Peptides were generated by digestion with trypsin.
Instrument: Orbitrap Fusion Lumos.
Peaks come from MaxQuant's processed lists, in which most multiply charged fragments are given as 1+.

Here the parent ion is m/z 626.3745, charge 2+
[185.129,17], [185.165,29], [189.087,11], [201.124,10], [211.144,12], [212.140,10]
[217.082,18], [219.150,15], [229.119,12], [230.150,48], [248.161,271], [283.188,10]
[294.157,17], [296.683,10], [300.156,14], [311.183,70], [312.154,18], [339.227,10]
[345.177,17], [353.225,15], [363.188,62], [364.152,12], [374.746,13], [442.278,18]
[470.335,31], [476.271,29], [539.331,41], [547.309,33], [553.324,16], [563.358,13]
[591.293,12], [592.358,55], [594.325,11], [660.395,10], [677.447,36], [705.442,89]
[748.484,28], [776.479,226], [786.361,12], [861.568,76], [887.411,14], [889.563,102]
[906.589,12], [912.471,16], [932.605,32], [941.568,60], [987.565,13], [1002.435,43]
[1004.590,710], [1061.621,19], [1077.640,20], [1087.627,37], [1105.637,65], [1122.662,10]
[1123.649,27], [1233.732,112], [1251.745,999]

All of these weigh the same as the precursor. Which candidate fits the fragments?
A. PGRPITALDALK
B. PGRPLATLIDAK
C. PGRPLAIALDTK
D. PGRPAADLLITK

Option C.

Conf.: 99%
Ion assignments:
248.161	y2
363.188	y3
476.271	y4
547.309	y5
660.395	y6
941.568	y9
311.183	b3
592.358	b6
296.683	b6^2
705.442	b7
353.225	b7^2
776.479	b8
889.563	b9
1004.590	b10
1105.637	b11
553.324	b11^2
230.150	y2-H2O
345.177	y3-H2O
294.157	b3-NH3
987.565	b10-NH3
1087.627	b11-H2O
283.188	a3
677.447	a7
748.484	a8
861.568	a9
1077.640	a11
1251.745	precursor
185.129	internal LA
189.087	internal DT-CO
201.124	internal LD-CO
211.144	internal PL
217.082	internal DT
229.119	internal LD
300.156	internal ALD